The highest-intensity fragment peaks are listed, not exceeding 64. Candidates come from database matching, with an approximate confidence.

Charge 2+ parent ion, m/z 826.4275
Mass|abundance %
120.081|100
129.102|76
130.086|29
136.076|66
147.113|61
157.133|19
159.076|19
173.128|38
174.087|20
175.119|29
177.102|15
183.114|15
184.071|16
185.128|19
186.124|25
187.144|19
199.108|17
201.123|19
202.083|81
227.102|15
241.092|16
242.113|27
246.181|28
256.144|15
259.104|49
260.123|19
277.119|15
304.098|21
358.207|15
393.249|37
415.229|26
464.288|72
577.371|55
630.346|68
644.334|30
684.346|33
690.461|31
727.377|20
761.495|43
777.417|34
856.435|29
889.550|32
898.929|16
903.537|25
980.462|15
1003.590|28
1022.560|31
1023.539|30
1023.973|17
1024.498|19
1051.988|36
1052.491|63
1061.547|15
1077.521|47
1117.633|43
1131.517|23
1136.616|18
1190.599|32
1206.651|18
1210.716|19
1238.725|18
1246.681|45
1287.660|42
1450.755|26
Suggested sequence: NSGFENNQAIIAFVK
Est. probability: 99%
Chemical formula: C74H114N20O23 | Calculated monoisotopic mass: 1650.8366 Da | Bond coverage: 13 of 14 | Precursor neutral mass: 1650.840 Da
Fragment ions:
m/z 147.113: y1 +K
m/z 246.181: y2 +V
m/z 393.249: y3 +F
m/z 464.288: y4 +A
m/z 577.371: y5 +I
m/z 690.461: y6 +I
m/z 761.495: y7 +A
m/z 889.550: y8 +Q
m/z 1003.590: y9 +N
m/z 1117.633: y10 +N
m/z 1246.681: y11 +E
m/z 1450.755: y13 +GF
m/z 202.083: b2 +NS
m/z 259.104: b3 +G
m/z 129.102: y1-H2O
m/z 130.086: y1-NH3
m/z 184.071: b2-H2O
m/z 241.092: b3-H2O
m/z 174.087: a2
m/z 120.081: Imm-F

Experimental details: The sample is from Maribacter sp. MAR_2009_72. The peptides come from proteins digested with trypsin. The instrument was Q Exactive HF, and the fragmentation method was HCD.